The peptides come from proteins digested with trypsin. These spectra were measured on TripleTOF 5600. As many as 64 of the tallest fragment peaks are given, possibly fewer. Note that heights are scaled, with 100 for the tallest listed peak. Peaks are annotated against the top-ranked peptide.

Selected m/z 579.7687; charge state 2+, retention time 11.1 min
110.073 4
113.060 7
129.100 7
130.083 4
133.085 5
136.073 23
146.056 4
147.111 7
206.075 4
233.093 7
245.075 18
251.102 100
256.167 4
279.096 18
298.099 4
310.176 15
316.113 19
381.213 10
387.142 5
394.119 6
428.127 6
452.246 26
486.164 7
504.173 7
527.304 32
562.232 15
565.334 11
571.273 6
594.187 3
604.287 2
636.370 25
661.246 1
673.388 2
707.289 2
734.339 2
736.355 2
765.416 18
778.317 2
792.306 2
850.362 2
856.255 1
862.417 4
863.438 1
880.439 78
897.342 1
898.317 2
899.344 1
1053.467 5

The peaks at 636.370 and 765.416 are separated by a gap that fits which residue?
Taking the difference yields 129.046, in agreement with glutamate (E), residue mass 129.043.

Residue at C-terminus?
Lysine, written K.

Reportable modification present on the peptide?
None to report.

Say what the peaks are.
y1+ +K at 147.111; y2+ +Y at 310.176; y3+ +A at 381.213; y4+ +A at 452.246; y5+ +I at 565.334; y6+ +A at 636.370; y7+ +E at 765.416; y8+ +D at 880.439; b2+ +DY at 279.096; b3+ +D at 394.119; b6+ +EAI at 707.289; b7+ +A at 778.317; y1-H2O+ at 129.100; y8-H2O+ at 862.417; a2+ at 251.102; int. DE at 245.075; int. AIA at 256.167; int. DEA at 316.113; imm(Y) at 136.073

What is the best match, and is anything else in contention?
DYDEAIAAYK
Est. probability: 0.99

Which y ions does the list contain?
y1, y2, y3, y4, y5, y6, y7 and y8.

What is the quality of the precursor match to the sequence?
Calculated m/z 579.7693 implies an error of -1.1 ppm.

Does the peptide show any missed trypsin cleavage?
No site was missed.